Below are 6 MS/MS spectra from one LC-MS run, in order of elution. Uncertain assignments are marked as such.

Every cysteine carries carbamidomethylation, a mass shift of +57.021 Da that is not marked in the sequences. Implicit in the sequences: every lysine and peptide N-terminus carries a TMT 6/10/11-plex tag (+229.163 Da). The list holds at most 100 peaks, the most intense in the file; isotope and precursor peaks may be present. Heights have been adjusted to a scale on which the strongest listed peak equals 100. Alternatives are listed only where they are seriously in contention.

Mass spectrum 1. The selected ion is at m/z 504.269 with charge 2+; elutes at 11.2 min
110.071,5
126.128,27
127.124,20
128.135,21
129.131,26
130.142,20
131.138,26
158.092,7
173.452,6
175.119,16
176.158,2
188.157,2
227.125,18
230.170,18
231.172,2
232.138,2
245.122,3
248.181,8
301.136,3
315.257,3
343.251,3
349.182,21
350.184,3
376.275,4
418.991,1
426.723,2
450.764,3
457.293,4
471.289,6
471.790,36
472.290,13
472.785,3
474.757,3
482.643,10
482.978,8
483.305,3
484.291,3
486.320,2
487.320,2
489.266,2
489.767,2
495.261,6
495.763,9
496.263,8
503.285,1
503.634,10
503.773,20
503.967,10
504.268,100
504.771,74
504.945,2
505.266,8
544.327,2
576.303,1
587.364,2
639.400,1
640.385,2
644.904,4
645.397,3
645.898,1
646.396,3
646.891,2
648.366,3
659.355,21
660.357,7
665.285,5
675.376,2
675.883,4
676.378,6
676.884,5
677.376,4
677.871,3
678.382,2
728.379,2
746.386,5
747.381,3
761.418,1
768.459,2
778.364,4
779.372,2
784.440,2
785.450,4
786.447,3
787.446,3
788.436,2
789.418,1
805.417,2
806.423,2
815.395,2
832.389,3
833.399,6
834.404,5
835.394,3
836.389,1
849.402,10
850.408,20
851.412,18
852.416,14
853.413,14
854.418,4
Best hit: LNSDSSR
Conf.: 65%
Peak identities: 126.128 reporter, 127.124 reporter, 128.135 reporter, 129.131 reporter, 130.142 reporter, 131.138 reporter, 158.092 y1-NH3, 175.119 y1, 230.170 cleaved tag, 231.172 cleaved tag iso1, 245.122 y2-NH3, 315.257 a1, 343.251 b1, 349.182 y3, 350.184 y3 iso1, 457.293 b2, 495.261 precursor-H2O++, 504.268 precursor++, 504.771 precursor++ iso1, 544.327 b3, 659.355 b4, 660.357 b4 iso1, 665.285 y6, 728.379 b5-H2O, 746.386 b5

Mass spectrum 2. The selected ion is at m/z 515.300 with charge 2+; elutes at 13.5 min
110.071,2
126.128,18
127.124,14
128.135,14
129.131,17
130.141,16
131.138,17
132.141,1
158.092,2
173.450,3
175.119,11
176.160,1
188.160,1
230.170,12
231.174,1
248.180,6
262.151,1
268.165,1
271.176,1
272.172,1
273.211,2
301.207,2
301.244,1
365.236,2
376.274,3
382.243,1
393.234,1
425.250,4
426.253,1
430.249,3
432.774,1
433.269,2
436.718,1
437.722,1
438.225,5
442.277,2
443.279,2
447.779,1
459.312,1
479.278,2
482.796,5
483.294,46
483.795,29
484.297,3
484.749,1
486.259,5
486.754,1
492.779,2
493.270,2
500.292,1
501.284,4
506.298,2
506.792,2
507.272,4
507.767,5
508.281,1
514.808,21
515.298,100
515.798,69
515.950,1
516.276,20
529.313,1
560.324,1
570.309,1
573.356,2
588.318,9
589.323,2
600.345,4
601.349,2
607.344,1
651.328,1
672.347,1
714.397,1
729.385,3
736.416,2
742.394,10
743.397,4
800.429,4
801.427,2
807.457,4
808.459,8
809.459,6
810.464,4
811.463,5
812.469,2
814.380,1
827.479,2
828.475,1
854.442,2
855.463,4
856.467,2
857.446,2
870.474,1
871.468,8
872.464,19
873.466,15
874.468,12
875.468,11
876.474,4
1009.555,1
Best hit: AEASPGLR
Conf.: 85%
Bonds covered: 6 of 7; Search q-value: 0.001
Peak identities: 126.128 reporter, 127.124 reporter, 128.135 reporter, 129.131 reporter, 130.141 reporter, 131.138 reporter, 132.141 reporter iso1, 158.092 y1-NH3, 175.119 y1, 230.170 cleaved tag, 231.174 cleaved tag iso1, 268.165 PGL internal, 271.176 y2-NH3, 273.211 a1, 301.207 b1, 425.250 y4-NH3, 426.253 y4-NH3 iso1, 430.249 b2, 442.277 y4, 501.284 b3, 506.298 precursor-H2O++, 515.298 precursor++, 515.798 precursor++ iso1, 529.313 y5, 560.324 a4, 570.309 b4-H2O, 588.318 b4, 589.323 b4 iso1, 600.345 y6, 601.349 y6 iso1, 714.397 a6, 729.385 y7, 742.394 b6, 743.397 b6 iso1

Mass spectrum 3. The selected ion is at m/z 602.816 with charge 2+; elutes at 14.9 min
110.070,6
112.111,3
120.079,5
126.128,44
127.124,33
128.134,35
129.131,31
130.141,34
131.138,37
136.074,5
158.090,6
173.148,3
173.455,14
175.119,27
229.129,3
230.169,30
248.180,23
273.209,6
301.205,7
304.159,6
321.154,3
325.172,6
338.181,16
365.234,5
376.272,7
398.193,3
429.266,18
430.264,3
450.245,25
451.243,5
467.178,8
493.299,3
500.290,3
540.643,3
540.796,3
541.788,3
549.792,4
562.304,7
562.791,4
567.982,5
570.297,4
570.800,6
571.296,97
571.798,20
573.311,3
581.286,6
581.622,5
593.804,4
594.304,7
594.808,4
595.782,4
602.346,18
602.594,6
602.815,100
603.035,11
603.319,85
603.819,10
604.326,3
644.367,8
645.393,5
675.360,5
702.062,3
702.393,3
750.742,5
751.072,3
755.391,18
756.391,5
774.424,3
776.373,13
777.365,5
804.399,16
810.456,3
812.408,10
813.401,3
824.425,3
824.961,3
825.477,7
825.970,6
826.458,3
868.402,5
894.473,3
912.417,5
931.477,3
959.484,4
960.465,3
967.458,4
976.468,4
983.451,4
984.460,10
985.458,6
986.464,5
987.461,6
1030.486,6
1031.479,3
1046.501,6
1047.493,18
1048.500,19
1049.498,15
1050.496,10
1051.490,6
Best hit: AQPNDGFAR
Conf.: 75%
Peak identities: 120.079 imm(F), 126.128 reporter, 127.124 reporter, 128.134 reporter, 129.131 reporter, 130.141 reporter, 131.138 reporter, 158.090 y1-NH3, 175.119 y1, 229.129 y2-NH3, 230.169 cleaved tag, 273.209 a1, 301.205 b1, 429.266 b2, 450.245 y4, 593.804 precursor-H2O++, 594.304 precursor-NH3++, 594.808 precursor-NH3++ iso1, 602.815 precursor++, 603.319 precursor++ iso1, 603.819 precursor++ iso2, 604.326 precursor++ iso3, 755.391 b5, 756.391 b5 iso1, 776.373 y7, 812.408 b6, 931.477 a7, 959.484 b7

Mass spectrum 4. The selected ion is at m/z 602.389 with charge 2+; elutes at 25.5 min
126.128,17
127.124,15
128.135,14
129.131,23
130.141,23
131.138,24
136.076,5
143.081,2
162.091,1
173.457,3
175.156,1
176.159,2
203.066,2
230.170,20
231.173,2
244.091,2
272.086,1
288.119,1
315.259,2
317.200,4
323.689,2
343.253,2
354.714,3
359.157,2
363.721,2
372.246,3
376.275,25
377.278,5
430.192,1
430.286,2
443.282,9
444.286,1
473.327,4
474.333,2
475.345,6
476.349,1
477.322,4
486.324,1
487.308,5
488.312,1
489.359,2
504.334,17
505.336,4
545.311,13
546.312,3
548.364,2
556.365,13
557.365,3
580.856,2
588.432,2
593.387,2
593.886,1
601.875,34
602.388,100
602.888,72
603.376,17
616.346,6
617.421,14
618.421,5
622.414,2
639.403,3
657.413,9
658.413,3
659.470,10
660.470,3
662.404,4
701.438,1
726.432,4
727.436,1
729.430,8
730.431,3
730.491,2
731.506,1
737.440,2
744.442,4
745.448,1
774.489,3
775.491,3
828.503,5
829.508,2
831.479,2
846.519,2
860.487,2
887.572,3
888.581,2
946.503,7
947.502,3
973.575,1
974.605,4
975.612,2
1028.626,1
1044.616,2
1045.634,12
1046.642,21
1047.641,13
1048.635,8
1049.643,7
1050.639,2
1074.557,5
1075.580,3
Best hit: SLDALVK
Conf.: 85%
Bonds covered: 6 of 6; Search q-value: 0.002
Peak identities: 126.128 reporter, 127.124 reporter, 128.135 reporter, 129.131 reporter, 130.141 reporter, 131.138 reporter, 230.170 cleaved tag, 231.173 cleaved tag iso1, 317.200 b1, 376.275 y1, 377.278 y1 iso1, 430.286 b2, 475.345 y2, 476.349 y2 iso1, 545.311 b3, 546.312 b3 iso1, 588.432 y3, 593.387 precursor-H2O++, 593.886 precursor-H2O++ iso1, 602.388 precursor++, 602.888 precursor++ iso1, 616.346 b4, 659.470 y4, 660.470 y4 iso1, 701.438 a5, 729.430 b5, 730.431 b5 iso1, 774.489 y5, 828.503 b6, 829.508 b6 iso1, 887.572 y6, 888.581 y6 iso1

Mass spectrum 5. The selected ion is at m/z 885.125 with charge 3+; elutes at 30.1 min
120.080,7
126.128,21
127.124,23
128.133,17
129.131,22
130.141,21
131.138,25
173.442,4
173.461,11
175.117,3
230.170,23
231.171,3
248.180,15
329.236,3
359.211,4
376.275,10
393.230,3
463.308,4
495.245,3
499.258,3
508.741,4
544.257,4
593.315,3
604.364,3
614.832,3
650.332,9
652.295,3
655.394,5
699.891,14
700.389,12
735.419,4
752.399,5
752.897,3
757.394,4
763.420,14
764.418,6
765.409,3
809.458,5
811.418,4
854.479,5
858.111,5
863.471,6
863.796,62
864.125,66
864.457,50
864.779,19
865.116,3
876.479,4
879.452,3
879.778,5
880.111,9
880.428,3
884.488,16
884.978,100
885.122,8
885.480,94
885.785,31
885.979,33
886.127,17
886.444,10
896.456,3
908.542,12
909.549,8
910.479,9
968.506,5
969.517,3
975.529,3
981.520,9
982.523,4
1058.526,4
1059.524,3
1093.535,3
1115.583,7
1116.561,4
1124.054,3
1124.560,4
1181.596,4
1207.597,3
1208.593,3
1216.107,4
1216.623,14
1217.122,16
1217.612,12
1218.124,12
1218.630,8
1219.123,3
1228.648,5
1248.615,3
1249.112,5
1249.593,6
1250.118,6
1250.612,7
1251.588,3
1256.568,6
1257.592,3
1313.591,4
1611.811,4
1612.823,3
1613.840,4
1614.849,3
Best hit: unidentified

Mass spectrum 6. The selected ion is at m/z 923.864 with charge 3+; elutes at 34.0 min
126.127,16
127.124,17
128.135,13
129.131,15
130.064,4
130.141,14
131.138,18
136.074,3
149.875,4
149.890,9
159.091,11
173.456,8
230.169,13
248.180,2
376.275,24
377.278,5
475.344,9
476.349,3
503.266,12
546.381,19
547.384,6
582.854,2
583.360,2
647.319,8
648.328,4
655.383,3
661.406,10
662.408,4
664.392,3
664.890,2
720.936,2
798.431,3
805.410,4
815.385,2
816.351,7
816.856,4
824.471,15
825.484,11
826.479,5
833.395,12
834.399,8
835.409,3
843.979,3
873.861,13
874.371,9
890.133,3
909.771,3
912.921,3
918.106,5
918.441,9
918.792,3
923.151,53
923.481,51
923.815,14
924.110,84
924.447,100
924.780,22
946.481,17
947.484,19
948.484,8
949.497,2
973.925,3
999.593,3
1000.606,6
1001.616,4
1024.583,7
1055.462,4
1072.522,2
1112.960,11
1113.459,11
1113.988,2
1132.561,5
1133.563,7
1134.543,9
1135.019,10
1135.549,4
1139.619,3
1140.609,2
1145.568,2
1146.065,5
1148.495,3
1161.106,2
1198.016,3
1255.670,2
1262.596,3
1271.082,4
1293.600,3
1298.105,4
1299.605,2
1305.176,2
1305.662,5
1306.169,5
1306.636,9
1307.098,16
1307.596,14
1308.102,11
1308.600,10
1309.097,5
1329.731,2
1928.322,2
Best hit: no peptide assigned

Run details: Source organism: Arabidopsis thaliana. Experimental condition: material: seedling. Protease for the digest: trypsin. Instrument: Q Exactive, HCD.